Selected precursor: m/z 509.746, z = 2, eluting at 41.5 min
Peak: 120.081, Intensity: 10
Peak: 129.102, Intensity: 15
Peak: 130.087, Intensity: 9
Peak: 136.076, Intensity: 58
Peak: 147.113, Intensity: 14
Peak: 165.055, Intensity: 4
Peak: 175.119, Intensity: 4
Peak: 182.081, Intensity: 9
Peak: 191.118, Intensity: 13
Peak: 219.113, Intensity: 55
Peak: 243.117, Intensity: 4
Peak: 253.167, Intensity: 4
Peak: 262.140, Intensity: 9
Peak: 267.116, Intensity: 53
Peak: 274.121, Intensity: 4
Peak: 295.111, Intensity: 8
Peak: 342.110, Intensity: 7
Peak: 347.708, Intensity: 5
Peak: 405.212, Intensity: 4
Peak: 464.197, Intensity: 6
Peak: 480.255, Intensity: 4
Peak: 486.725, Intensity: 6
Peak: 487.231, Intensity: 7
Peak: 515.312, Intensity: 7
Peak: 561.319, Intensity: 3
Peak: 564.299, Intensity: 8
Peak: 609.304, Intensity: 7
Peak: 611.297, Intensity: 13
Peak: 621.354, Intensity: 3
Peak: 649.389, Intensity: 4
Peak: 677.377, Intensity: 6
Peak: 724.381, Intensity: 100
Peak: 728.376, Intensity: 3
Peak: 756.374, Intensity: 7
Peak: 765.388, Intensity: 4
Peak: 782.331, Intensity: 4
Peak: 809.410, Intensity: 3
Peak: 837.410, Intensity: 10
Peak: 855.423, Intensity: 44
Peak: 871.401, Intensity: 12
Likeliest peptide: YMLRLC(cam)Y
P(correct): 99%
Modifications: carbamidomethylation on C6
Formula: C46H71N11O11S2
Calculated mass: 1017.4776 Da
Share of listed intensity explained: 59%
Backbone bonds with an ion: 6 of 6
Precursor neutral mass: 1017.477 Da
Peptide ends: one end was not made by the enzyme
Ion assignments:
Peak: 120.081, Intensity: 10 (n/a)
Peak: 129.102, Intensity: 15 (n/a)
Peak: 130.087, Intensity: 9 (n/a)
Peak: 136.076, Intensity: 58 (imm(Y))
Peak: 147.113, Intensity: 14 (n/a)
Peak: 165.055, Intensity: 4 (n/a)
Peak: 175.119, Intensity: 4 (n/a)
Peak: 182.081, Intensity: 9 (y1)
Peak: 191.118, Intensity: 13 (n/a)
Peak: 219.113, Intensity: 55 (n/a)
Peak: 243.117, Intensity: 4 (n/a)
Peak: 253.167, Intensity: 4 (n/a)
Peak: 262.140, Intensity: 9 (n/a)
Peak: 267.116, Intensity: 53 (a2)
Peak: 274.121, Intensity: 4 (int LC(cam))
Peak: 295.111, Intensity: 8 (b2)
Peak: 342.110, Intensity: 7 (y2)
Peak: 347.708, Intensity: 5 (n/a)
Peak: 405.212, Intensity: 4 (n/a)
Peak: 464.197, Intensity: 6 (n/a)
Peak: 480.255, Intensity: 4 (n/a)
Peak: 486.725, Intensity: 6 (n/a)
Peak: 487.231, Intensity: 7 (n/a)
Peak: 515.312, Intensity: 7 (n/a)
Peak: 561.319, Intensity: 3 (n/a)
Peak: 564.299, Intensity: 8 (b4)
Peak: 609.304, Intensity: 7 (n/a)
Peak: 611.297, Intensity: 13 (y4)
Peak: 621.354, Intensity: 3 (n/a)
Peak: 649.389, Intensity: 4 (a5)
Peak: 677.377, Intensity: 6 (b5)
Peak: 724.381, Intensity: 100 (y5)
Peak: 728.376, Intensity: 3 (n/a)
Peak: 756.374, Intensity: 7 (n/a)
Peak: 765.388, Intensity: 4 (n/a)
Peak: 782.331, Intensity: 4 (n/a)
Peak: 809.410, Intensity: 3 (n/a)
Peak: 837.410, Intensity: 10 (b6)
Peak: 855.423, Intensity: 44 (y6)
Peak: 871.401, Intensity: 12 (n/a)

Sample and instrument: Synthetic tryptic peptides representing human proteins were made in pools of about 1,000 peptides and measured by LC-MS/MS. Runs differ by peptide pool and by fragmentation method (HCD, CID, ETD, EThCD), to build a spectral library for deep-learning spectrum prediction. Conditions of this sample: run type: standard; material: synthetic tryptic peptide pool. MS2 spectra: HCD, acquired on Orbitrap Fusion ETD. Material: synthetic peptides.